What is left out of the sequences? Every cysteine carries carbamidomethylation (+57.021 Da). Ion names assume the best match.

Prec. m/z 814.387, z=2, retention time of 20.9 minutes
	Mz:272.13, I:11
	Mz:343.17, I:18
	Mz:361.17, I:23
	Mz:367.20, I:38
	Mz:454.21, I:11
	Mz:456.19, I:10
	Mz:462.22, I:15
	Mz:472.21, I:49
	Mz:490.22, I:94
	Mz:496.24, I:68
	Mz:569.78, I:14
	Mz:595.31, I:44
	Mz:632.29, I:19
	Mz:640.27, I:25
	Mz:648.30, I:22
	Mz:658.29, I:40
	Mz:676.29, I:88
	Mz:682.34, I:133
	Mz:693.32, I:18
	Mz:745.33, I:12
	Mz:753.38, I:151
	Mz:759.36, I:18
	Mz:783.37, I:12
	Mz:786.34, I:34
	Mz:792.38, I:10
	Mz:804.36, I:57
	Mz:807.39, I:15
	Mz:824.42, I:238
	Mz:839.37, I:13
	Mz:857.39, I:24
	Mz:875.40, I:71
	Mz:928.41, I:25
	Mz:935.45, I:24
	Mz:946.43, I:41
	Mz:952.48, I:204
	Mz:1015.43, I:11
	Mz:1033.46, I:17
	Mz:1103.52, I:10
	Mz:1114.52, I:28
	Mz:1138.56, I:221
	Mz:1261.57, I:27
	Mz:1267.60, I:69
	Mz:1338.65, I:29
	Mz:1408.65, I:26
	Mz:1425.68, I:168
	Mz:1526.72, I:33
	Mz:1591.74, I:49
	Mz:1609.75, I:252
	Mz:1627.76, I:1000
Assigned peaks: 272.13 = b3-H2O; 343.17 = b4-H2O; 361.17 = b4; 367.20 = y3; 462.22 = a5; 472.21 = b5-H2O; 490.22 = b5; 496.24 = y4; 569.78 = y10++; 595.31 = y5; 648.30 = a6; 658.29 = b6-H2O; 676.29 = b6; 682.34 = y6; 753.38 = y7; 786.34 = b7-H2O; 804.36 = b7; 807.39 = y8-NH3; 824.42 = y8; 857.39 = b8-H2O; 875.40 = b8; 928.41 = b9-H2O; 935.45 = y9-NH3; 946.43 = b9; 952.48 = y9; 1033.46 = b10; 1114.52 = b11-H2O; 1138.56 = y10; 1261.57 = b12; 1267.60 = y11; 1338.65 = y12; 1408.65 = y13-NH3; 1425.68 = y13; 1526.72 = y14; 1627.76 = parent
Top candidate: TTSAEWQAASVEYGK, confident
Mods: none
Formula: C71H106N18O26
Bond coverage: 12 of 14
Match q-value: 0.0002
Source protein: Uncharacterized protein (AM587_10013894, W2LLH2)
Organism: Phytophthora nicotianae

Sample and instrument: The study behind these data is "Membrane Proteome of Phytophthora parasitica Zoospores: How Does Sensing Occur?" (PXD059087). Source organism: Phytophthora nicotianae. Sample conditions: material: zoospore flagella membrane fraction; time: zoospore stage; medium: V8 liquid medium, then 2% water agar for 7 days, zoospores released in water; extract: membrane-enriched (Mem-PER), SDS-PAGE gel band in-gel tryptic digest. Proteins were subjected to digestion with trypsin. The measurements were made on timsTOF Pro.